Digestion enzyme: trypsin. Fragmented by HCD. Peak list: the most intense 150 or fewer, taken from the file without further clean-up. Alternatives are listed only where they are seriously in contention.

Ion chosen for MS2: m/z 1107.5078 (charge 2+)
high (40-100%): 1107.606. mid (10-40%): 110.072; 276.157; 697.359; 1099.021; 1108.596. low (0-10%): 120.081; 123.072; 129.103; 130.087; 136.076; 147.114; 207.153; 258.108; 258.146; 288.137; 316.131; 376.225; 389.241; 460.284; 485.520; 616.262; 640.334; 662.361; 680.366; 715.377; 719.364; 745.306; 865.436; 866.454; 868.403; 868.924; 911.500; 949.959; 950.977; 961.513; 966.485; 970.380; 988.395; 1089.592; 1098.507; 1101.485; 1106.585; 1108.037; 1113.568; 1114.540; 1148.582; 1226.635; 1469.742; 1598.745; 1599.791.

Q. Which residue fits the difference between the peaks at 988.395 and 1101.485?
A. Here the gap is 113.090, a match for leucine or isoleucine (L/I) with its residue mass of 113.084.

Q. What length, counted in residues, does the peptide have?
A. The peptide has 17 residues.

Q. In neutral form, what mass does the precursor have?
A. 2213.001 Da = 2 × (m/z − 1.00728).

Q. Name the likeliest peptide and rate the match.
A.
#1 EWYHENELFTFEEALEK (0.99)

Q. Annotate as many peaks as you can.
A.
y1 147.114
y2 276.157
y3 389.241
y4 460.284
y7 865.436
y8 966.485
y9 1113.568
y10 1226.635
y12 1469.742
y13 1598.745
y14(2+) 868.403
y15(2+) 949.959
b2 316.131
b4 616.262
b5 745.306
b7 988.395
b8 1101.485
y1-H2O 129.103
y1-NH3 130.087
y2-H2O 258.146
b7-H2O 970.380
a2 288.137
precursor-H2O(2+) 1098.507
precursor-NH3(2+) 1099.021
imm(H) 110.072
imm(F) 120.081
imm(Y) 136.076

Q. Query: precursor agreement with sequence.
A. Referenced to the computed m/z of 1107.5049, the error is +2.6 ppm.

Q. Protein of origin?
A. Mitochondrial 2-methylisocitrate lyase ICL2 (ICL2, Q12031), residues 330 to 346.

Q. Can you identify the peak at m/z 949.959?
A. mz=949.959; ion=y15(2+); description=the last 15 residues (YHENELFTFEEALEK), charge 2+

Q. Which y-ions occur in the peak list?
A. y1, y2, y3, y4, y7, y8, y9, y10, y12, y13, y14 and y15.